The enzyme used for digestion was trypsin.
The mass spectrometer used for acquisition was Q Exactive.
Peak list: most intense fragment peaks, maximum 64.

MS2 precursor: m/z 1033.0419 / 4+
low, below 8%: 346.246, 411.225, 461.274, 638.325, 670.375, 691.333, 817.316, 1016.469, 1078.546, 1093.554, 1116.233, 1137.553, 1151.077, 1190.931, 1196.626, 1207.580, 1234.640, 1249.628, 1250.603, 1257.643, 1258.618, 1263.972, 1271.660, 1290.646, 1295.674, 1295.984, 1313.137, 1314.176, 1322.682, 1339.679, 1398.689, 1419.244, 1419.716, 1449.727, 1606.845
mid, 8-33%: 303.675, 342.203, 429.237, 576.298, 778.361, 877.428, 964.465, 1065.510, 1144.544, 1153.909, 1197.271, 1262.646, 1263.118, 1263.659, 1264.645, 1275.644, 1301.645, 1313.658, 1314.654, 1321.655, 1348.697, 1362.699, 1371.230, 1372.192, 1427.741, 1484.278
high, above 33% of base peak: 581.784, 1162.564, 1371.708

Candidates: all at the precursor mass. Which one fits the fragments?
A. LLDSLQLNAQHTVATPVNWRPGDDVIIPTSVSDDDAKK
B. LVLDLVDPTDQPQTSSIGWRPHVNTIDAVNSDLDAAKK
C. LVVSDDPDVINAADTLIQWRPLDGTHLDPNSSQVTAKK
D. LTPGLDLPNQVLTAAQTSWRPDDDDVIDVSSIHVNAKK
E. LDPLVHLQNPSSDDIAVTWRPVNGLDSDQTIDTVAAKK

Final answer: A, LLDSLQLNAQHTVATPVNWRPGDDVIIPTSVSDDDAKK.

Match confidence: 0.99
Explained peaks: [(346.246, "y(3)"), (461.274, "y(4)"), (576.298, "y(5)"), (691.333, "y(6)"), (778.361, "y(7)"), (877.428, "y(8)"), (964.465, "y(9)"), (1065.510, "y(10)"), (1162.564, "y(11)"), (581.784, "y(11) 2+"), (1275.644, "y(12)"), (638.325, "y(12) 2+"), (1262.646, "y(23) 2+"), (1313.137, "y(24) 2+"), (1348.697, "y(25) 2+"), (1116.233, "y(31) 3+"), (1153.909, "y(32) 3+"), (1196.626, "y(33) 3+"), (1301.645, "y(36) 3+"), (342.203, "b(3)"), (429.237, "b(4)"), (670.375, "b(6)"), (1321.655, "b(24) 2+"), (1371.230, "b(25) 2+"), (1427.741, "b(26) 2+"), (1484.278, "b(27) 2+"), (1144.544, "y(11)-H2O"), (1257.643, "y(12)-H2O"), (1258.618, "y(12)-NH3"), (1371.708, "y(13)-NH3"), (1339.679, "y(25)-H2O 2+"), (411.225, "b(4)-H2O"), (1362.699, "b(25)-NH3 2+"), (1419.244, "b(26)-NH3 2+")]